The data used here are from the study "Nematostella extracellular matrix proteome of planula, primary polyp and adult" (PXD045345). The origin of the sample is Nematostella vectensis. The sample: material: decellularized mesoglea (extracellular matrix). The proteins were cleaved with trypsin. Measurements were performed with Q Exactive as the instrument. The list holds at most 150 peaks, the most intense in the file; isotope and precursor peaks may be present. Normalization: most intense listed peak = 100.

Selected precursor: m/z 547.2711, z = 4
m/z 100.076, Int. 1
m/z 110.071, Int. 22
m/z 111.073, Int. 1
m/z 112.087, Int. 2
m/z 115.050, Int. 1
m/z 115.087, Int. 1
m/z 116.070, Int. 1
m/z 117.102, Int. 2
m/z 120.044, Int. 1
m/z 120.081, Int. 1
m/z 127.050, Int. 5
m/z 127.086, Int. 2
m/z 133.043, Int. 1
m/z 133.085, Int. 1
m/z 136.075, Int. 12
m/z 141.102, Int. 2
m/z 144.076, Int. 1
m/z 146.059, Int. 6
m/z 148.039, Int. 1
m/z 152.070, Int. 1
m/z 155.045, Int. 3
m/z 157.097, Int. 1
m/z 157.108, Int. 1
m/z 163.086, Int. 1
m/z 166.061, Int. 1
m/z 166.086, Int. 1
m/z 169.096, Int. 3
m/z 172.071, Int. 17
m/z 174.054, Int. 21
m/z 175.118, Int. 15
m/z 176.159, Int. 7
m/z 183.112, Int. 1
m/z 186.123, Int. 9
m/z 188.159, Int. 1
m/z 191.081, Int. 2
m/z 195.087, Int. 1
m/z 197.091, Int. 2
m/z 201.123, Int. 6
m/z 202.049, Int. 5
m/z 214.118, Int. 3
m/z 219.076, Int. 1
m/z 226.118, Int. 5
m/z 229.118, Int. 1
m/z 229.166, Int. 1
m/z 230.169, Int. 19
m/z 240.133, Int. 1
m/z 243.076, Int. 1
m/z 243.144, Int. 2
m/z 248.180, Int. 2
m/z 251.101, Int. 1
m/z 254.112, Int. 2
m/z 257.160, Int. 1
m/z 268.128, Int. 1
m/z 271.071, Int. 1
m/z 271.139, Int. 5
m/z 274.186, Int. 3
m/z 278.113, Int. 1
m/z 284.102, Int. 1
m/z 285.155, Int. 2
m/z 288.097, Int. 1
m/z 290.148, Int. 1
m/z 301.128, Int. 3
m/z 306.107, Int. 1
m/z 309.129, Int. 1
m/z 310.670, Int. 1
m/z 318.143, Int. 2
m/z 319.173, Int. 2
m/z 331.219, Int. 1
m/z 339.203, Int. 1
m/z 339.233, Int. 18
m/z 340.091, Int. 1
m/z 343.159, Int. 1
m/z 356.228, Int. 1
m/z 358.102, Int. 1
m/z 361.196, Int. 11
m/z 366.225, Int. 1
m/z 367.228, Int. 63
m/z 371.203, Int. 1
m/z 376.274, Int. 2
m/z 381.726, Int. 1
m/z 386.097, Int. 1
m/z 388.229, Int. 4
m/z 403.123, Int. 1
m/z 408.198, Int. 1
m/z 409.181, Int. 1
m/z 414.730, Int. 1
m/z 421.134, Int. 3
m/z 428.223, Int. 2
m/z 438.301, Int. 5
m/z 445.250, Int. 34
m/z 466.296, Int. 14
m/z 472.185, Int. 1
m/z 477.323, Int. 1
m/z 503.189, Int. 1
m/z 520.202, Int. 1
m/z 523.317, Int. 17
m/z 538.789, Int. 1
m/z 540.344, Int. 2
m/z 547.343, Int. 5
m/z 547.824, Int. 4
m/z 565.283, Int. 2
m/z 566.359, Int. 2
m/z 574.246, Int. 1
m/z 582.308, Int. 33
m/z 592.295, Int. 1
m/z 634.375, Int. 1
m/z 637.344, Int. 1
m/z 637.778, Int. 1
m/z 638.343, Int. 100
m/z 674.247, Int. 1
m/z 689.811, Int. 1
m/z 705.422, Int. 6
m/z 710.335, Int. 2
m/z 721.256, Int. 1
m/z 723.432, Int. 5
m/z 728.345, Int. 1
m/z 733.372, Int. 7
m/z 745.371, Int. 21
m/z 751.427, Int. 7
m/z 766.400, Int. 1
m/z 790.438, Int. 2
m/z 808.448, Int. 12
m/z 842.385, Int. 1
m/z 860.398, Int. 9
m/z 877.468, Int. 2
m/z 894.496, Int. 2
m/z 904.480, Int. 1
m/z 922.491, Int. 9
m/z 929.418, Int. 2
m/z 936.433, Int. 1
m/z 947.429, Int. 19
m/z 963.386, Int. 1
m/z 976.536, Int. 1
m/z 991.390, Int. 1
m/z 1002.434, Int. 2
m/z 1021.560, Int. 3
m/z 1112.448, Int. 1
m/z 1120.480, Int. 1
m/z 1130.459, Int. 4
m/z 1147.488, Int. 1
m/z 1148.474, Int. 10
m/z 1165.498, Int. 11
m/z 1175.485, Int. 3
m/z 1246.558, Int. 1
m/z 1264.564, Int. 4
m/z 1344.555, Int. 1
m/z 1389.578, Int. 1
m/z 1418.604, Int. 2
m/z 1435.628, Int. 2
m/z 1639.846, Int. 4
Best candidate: [TMT6plex]-HVGDLGNVW[Dioxidation]SDYHGNVR
Estimated probability: 90%
Competing matches: none
Precursor mass error: +2.3 ppm
Matched intensity: 76%
Bonds covered: 16 of 16
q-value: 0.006
Organism: Nematostella vectensis
Order taken from the database: none
Annotated peaks:
* 110.071 = immonium H
* 111.073 = immonium H isotope
* 112.087 = immonium R-NH3
* 136.075 = immonium Y
* 144.076 = internal-GN-CO
* 157.097 = internal-VG
* 157.108 = y(1)-H2O
* 172.071 = internal-GN
* 175.118 = y(1)
* 186.123 = internal-NV-CO
* 195.087 = internal-HG
* 201.123 = internal-DL-CO
* 214.118 = internal-NV
* 229.118 = internal-DL
* 230.169 = tag ion
* 257.160 = y(2)-NH3
* 271.139 = internal-GNV
* 274.186 = y(2)
* 278.113 = internal-W[Dioxidation]S-CO
* 285.155 = internal-LGN
* 288.097 = internal-W[Dioxidation]S-H2O
* 290.148 = internal-VW[Dioxidation]-CO
* 301.128 = internal-YH
* 306.107 = internal-W[Dioxidation]S
* 309.129 = internal-HGN
* 310.670 = b(4)-H2O^2+
* 318.143 = internal-VW[Dioxidation]
* 339.233 = a(1)
* 343.159 = internal-GDLG
* 367.228 = b(1)
* 371.203 = y(3)-NH3
* 388.229 = y(3)
* 403.123 = internal-W[Dioxidation]SD-H2O
* 408.198 = internal-HGNV
* 421.134 = internal-W[Dioxidation]SD
* 428.223 = y(4)-NH3
* 438.301 = a(2)
* 445.250 = y(4)
* 466.296 = b(2)
* 503.189 = internal-SDYH
* 520.202 = internal-VW[Dioxidation]SD
* 523.317 = b(3)
* 565.283 = y(5)-NH3
* 574.246 = y(9)-H2O^2+
* 582.308 = y(5)
* 638.343 = b(4)
* 689.811 = y(11)^2+
* 723.432 = a(5)
* 728.345 = y(6)-NH3
* 745.371 = y(6)
* 751.427 = b(5)
* 790.438 = b(6)-H2O
* 808.448 = b(6)
* 842.385 = y(7)-H2O
* 860.398 = y(7)
* 894.496 = a(7)
* 904.480 = b(7)-H2O
* 922.491 = b(7)
* 929.418 = y(8)-H2O
* 947.429 = y(8)
* 1021.560 = b(8)
* 1147.488 = y(9)-H2O
* 1148.474 = y(9)-NH3
* 1165.498 = y(9)
* 1246.558 = y(10)-H2O
* 1264.564 = y(10)
* 1418.604 = y(12)-NH3
* 1435.628 = y(12)